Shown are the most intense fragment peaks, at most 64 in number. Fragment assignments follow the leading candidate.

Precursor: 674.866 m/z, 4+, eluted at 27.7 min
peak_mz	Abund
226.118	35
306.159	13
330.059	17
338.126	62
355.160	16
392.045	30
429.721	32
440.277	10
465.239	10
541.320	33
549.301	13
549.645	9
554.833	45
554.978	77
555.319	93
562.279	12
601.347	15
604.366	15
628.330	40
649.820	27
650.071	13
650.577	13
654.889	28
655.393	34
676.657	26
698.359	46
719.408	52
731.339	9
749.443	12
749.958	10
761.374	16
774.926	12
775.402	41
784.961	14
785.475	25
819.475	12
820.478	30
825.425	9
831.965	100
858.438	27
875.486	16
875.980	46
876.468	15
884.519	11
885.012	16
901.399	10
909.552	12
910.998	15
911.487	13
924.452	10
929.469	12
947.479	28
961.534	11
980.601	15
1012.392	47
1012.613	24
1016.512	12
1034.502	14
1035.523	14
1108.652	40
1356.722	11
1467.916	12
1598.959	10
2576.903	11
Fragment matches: b2-H2O 226.118 | b6-NH3++ 306.159 | int. PQE 355.160 | b8-H2O++ 429.721 | b9-H2O++ 465.239 | y4 541.320 | y11++ 554.833 | y16+++ 554.978 | y12++ 604.366 | b6 628.330 | y13++ 654.889 | y13++ M+1 655.393 | y14++ 719.408 | y15-NH3++ 774.926 | b7 775.402 | y16++ 831.965 | b8-H2O 858.438 | y17++ 875.486 | y8 909.552 | y18++ 910.998 | b9-H2O 929.469 | b9 947.479 | y19++ 961.534 | y9 980.601 | b10-H2O 1016.512 | b10 1034.502 | y11 1108.652
ID: DKGDLVFTASPQETVGAAAALLHTRK
Assignment confidence: highly likely, 90%
PTMs: none; Calculated monoisotopic mass: 2695.4293 Da; Bonds covered: 12 of 25; Organism: Caulobacter vibrioides; Precursor neutral mass: 2695.435 Da; Order not fixed by the main ion series: D1-V6, P11-Q12, G16-A17, A19-L22, H23-K26

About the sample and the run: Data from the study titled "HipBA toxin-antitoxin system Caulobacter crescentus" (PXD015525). This one is from Caulobacter vibrioides NA1000. Conditions of this sample: strain: NA1000; material: cells; genotype: wild type; time: exponential phase; medium: PYE; extract: SCX fraction, IMAC phosphopeptide enrichment. Cleavage enzyme: trypsin. Note that the data were acquired on Q Exactive with HCD fragmentation.